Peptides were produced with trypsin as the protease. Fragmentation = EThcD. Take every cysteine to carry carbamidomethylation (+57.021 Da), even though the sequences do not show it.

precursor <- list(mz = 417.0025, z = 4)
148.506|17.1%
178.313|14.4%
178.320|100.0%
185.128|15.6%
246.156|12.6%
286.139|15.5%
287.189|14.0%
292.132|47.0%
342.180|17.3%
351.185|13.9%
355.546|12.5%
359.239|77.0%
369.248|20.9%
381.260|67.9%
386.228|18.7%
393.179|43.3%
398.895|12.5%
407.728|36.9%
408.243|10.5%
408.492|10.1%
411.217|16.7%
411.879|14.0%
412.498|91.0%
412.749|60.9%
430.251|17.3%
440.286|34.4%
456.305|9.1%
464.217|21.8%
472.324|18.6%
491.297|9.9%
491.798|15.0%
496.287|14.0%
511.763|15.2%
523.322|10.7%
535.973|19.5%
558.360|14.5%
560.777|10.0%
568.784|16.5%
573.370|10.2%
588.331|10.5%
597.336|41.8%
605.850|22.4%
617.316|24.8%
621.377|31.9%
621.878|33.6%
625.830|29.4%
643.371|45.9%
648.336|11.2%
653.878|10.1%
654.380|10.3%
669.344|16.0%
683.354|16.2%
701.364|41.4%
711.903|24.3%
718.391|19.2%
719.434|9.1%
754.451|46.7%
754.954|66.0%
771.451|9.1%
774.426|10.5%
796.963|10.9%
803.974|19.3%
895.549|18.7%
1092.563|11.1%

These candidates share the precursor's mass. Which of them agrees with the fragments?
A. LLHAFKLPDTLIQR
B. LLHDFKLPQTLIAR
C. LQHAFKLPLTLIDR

The answer is B. b, y, c and z ions with a match: 4 for A, 18 for B and 1 for C.

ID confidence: confident
Peak annotations: 246.156 y2, 287.189 y5^2, 359.239 y3, 381.260 c3, 386.228 c6^2, 412.498 precursor-18^4, 412.749 precursor-17^4, 456.305 z4, 472.324 y4, 491.297 c8^2, 496.287 c4, 558.360 z5+1, 573.370 y5, 588.331 b10-18^2, 597.336 b10^2, 605.850 c10^2, 643.371 z11^2, 653.878 b11^2, 654.380 b11^2 M+1, 711.903 z12^2, 754.451 c13^2, 754.954 c13^2 M+1, 771.451 c6, 895.549 z8